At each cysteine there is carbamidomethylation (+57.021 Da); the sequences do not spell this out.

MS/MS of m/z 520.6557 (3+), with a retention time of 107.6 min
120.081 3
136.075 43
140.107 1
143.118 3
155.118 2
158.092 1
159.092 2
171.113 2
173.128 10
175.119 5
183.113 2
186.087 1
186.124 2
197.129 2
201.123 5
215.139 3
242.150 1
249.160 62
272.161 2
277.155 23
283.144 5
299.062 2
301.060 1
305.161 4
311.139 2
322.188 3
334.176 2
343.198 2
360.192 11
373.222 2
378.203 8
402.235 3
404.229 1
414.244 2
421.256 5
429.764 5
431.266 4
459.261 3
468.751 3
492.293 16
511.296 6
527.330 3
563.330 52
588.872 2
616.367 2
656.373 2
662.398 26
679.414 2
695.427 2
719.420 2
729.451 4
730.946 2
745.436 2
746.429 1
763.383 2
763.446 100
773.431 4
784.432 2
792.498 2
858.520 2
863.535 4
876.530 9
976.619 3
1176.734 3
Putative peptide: VANVSLLALYKGKK(+56.03)
Assignment confidence: low, 60%
Alternative assignments: VANVSLLALYKGK(+56.03)K - very low, 10%; none of these - very low, 30%
The fragments leave the site open.
Precursor neutral mass: 1558.945 Da
Interpreted peaks, assuming the first: 679.414 [y5], 792.498 [y6], 863.535 [y7], 976.619 [y8], 1176.734 [y10], 588.872 [y10++], 695.427 [y12++], 730.946 [y13++], 171.113 [b2], 143.118 [a2], 136.075 [imm(Y)]

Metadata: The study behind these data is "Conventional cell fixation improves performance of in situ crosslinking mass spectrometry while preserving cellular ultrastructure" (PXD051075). Species listed for the study: Escherichia coli and Homo sapiens. The proteins had been digested by trypsin. Acquisition: HCD on Orbitrap Eclipse.